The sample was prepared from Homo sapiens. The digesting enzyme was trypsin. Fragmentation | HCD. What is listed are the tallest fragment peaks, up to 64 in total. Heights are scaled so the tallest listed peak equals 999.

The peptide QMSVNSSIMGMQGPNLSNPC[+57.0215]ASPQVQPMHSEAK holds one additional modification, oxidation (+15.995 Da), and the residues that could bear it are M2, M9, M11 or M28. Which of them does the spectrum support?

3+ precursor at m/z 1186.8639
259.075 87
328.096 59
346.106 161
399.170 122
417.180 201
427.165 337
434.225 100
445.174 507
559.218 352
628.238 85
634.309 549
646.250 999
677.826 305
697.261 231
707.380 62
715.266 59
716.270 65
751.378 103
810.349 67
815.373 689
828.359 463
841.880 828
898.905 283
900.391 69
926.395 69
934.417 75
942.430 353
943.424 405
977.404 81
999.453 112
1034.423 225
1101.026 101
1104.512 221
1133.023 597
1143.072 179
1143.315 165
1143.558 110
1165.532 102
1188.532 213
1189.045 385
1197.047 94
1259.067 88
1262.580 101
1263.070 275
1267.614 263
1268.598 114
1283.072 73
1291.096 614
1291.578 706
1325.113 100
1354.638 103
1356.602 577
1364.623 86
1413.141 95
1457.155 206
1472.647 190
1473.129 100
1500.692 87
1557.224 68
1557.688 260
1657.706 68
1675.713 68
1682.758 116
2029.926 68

M28 accounts for y7 at 815.373, y15^2 at 841.880 and y21^2 at 1133.023, which M11 cannot do. M28, not M9, is consistent with y7 at 815.373, y15^2 at 841.880 and y24^2 at 1291.096. It is M28, and not M2, that fits y7 at 815.373, y15^2 at 841.880 and y24^2 at 1291.096. Result: site M28, QMSVNSSIMGMQGPNLSNPC[+57.0215]ASPQVQPM[+15.9949]HSEAK.

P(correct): 99%
Fragment assignments: y4 = 434.225; y11^2 = 634.309; y12^2 = 677.826; y7-64 = 751.378; y7 = 815.373; y15^2 = 841.880; y16^2 = 898.905; y8-17 = 926.395; y17^2 = 942.430; y8 = 943.424; y21-64^2 = 1101.026; y20^2 = 1104.512; y21^2 = 1133.023; p-64^3 = 1165.532; y22-17^2 = 1188.532; y22^2 = 1197.047; y23^2 = 1262.580; y23^2 M+1 = 1263.070; y11 = 1267.614; y24^2 = 1291.096; y12 = 1354.638; y25^2 = 1356.602; y26^2 = 1413.141; y29^2 = 1557.224; y15 = 1682.758